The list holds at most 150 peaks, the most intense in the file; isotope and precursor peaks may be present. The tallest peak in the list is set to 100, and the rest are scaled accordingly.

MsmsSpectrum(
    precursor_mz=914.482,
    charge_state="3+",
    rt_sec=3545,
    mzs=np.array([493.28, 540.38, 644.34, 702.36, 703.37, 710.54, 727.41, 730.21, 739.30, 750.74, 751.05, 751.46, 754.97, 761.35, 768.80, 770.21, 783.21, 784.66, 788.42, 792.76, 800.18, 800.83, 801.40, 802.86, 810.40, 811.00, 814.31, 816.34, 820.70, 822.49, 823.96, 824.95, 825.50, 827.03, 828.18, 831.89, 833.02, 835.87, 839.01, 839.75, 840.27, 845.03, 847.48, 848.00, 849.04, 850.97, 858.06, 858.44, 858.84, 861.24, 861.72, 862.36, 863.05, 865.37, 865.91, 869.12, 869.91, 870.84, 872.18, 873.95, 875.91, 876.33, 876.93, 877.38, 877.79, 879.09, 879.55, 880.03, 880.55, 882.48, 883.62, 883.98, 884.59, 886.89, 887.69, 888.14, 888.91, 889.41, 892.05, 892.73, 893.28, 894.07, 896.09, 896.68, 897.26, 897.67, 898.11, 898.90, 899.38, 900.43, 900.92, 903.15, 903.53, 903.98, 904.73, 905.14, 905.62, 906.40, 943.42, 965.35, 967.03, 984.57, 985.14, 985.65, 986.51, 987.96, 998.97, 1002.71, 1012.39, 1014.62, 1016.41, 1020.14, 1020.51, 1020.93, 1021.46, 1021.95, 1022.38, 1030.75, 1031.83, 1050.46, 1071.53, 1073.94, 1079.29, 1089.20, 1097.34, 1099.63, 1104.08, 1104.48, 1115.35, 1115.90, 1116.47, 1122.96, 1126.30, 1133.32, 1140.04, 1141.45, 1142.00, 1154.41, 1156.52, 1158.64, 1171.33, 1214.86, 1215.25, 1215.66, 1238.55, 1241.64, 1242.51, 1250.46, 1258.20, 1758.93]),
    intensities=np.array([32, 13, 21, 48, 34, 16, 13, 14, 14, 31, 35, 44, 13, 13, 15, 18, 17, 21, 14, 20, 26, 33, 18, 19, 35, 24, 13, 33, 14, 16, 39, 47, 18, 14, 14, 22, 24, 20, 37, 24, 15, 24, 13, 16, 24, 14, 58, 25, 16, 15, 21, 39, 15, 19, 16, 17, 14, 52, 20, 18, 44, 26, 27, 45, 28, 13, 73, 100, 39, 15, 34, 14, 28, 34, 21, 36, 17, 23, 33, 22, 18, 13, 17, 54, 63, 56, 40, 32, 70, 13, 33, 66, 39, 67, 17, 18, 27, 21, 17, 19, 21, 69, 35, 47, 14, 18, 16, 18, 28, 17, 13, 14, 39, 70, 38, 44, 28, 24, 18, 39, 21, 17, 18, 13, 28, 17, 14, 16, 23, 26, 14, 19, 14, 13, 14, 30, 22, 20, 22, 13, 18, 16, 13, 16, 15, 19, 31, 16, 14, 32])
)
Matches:
1. TKDFPIPPVVFPTSGSSPATANVQQR | high
Elemental formula: C123H193N33O38 | Calculated monoisotopic mass: 2740.4184 Da | Share of listed intensity explained: 13% | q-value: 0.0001 | Precursor neutral mass: 2740.424 Da | Order not shown by the fragments: T1-I6, V10-F11, P12-G15, P18-A19, T20-A21, N22-R26
Peak assignments: 644.34 [y5], 702.36 [b6 or y14++], 751.05 [y15++], 792.76 [b15++], 816.34 [y7], 873.95 [y17++], 879.55 [b17++], 896.68 [b8], 984.57 [y9], 1020.93 [y20++], 1071.53 [y10], 1158.64 [y11], 1241.64 [b11]

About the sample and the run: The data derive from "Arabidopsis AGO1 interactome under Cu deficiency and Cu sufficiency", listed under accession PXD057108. The sample comes from Arabidopsis thaliana. Cleavage enzyme: trypsin. Spectra were acquired by CID fragmentation; the instrument was Orbitrap Fusion. Expect fragment mass errors of up to 0.5 m/z.